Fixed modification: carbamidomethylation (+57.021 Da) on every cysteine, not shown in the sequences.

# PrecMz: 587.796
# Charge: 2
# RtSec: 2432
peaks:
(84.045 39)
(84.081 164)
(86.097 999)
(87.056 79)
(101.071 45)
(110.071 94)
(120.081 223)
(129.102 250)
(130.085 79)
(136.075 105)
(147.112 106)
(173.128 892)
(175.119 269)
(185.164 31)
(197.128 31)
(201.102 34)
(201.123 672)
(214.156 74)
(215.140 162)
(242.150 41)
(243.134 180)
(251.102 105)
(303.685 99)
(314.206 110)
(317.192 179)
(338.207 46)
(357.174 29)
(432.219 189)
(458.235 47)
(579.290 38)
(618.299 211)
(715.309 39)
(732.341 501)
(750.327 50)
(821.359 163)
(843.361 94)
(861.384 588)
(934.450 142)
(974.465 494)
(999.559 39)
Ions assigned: immonium E-H2O (84.045) | immonium L/I (86.097) | immonium N (87.056) | a2 (173.128) | y1 (175.119) | b2 (201.123) | int. LE-CO (215.140) | int. LE (243.134) | b3 (314.206) | y3 (317.192) | int. LEN (357.174) | y4 (432.219) | y5 (618.299) | y6-NH3 (715.309) | y6 (732.341) | y7 (861.384) | y8 (974.465)
Ranked matches:
1. SLLENWDAAR - 99%
Theoretical neutral mass: 1173.5778 Da
Bond coverage: 7 of 9
Observed mass: 1173.577 Da
Order not shown by the fragments: S1-L2

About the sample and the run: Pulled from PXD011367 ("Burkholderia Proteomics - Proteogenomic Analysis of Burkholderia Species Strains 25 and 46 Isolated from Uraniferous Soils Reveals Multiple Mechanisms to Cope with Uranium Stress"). The sample was taken from Burkholderia sp. H5.7(2011). Experimental condition: strain: SRS-46; genome: SAMN08567954; material: cells; treatment: uranyl nitrate; dose: 1000 µM uranium; time: 1 day; medium: 4 M medium with 0.04% yeast extract. The proteins underwent trypsin digestion. Instrument: Q Exactive.